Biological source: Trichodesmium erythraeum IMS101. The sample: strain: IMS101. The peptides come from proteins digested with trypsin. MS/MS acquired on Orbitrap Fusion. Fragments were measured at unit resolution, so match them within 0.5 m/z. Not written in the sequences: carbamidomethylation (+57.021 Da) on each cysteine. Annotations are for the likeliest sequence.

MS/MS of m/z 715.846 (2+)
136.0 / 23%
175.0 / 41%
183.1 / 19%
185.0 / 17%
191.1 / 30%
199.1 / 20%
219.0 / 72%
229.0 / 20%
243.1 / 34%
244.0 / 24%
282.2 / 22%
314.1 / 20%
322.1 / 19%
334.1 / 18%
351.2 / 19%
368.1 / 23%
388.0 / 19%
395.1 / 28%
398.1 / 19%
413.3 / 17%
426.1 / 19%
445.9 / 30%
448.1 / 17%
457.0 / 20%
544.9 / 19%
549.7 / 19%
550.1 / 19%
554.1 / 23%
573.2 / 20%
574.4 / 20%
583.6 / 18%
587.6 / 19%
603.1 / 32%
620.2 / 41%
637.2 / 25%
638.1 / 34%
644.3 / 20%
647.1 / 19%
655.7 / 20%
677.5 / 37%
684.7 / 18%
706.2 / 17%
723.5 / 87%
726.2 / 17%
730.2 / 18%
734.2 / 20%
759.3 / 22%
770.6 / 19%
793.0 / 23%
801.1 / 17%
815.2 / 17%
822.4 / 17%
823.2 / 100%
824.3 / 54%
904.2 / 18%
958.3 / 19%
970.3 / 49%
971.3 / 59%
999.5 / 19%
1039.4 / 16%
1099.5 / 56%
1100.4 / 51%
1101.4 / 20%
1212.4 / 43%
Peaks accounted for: immonium Y 136.0; y1 175.0; a2 191.1; b2 219.0; b3-H2O 314.1; y3 395.1; y8++ 550.1; y5-NH3 620.2; y5 637.2; y6 823.2; y6 isotope 824.3; y7 970.3; y8 1099.5; y9 1212.4
Peptide call: FALEFWQNYGR
Reliability: 99%
Not ruled out: -
Mods: none
Formula: C69H91N17O17
Intensity explained: 34%
From protein: ROK domain containing protein (Tery_2875, Q110M6)
Organism: Trichodesmium erythraeum
Order not fixed by the main ion series: F1-A2, Q7-N8, Y9-G10